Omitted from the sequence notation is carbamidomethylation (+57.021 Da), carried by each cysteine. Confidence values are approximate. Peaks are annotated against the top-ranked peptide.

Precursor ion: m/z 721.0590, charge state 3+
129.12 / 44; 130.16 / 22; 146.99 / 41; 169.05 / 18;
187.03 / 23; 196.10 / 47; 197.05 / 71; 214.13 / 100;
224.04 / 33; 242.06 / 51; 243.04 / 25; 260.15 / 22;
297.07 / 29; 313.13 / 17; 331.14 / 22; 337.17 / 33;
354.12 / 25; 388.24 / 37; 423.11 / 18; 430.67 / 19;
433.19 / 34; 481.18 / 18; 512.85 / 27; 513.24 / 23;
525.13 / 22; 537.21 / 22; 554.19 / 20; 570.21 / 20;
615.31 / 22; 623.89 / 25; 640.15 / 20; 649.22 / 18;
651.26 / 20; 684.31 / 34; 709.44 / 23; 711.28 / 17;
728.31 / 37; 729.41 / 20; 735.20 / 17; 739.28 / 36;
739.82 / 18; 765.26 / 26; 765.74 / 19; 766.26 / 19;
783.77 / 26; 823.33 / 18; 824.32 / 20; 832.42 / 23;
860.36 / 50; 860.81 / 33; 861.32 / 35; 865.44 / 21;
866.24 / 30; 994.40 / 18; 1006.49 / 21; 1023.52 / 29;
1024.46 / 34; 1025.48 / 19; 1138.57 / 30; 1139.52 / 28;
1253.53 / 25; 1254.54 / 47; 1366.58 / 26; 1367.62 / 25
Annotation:
129.12,y1-H2O
146.99,y1
214.13,a2
224.04,b2-H2O
242.06,b2
260.15,y2
313.13,y3-H2O
331.14,y3
337.17,b3-H2O
388.24,y4
433.19,y8^2
481.18,b5-H2O
570.21,y11^2 or b11^2
649.22,b7-H2O or b13^2
684.31,y13^2
711.28,y7-NH3
728.31,y7
729.41,y7 13C
765.26,b15-H2O^2
783.77,y15^2
832.42,y16^2
860.36,y17^2
865.44,y8
1006.49,y10-NH3 or b10-NH3
1023.52,y10 or b10
1138.57,y11 or b11
1253.53,y12
1366.58,y13
1367.62,y13 13C
Best match: QILSGPAQLDDGTHNLLGALK - 99%
PTMs: none | Calculated monoisotopic mass: 2160.1539 Da | Error: +0.6 ppm | From protein: IMP dehydrogenase subunit (Tery_3306, Q10ZB2) | Protein positions: 157-177 | Taxon: Trichodesmium erythraeum | Order not fixed by the main ion series: Q1-I2, L3-S4, A7-Q8, D10-T13, N15-L17

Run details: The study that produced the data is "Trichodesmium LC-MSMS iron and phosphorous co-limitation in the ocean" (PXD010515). The origin of the sample is Trichodesmium erythraeum IMS101. Sample details: strain: IMS101. Digested with trypsin. MS used: Orbitrap Fusion. Low-resolution MS/MS; allow 0.5 m/z on fragment masses.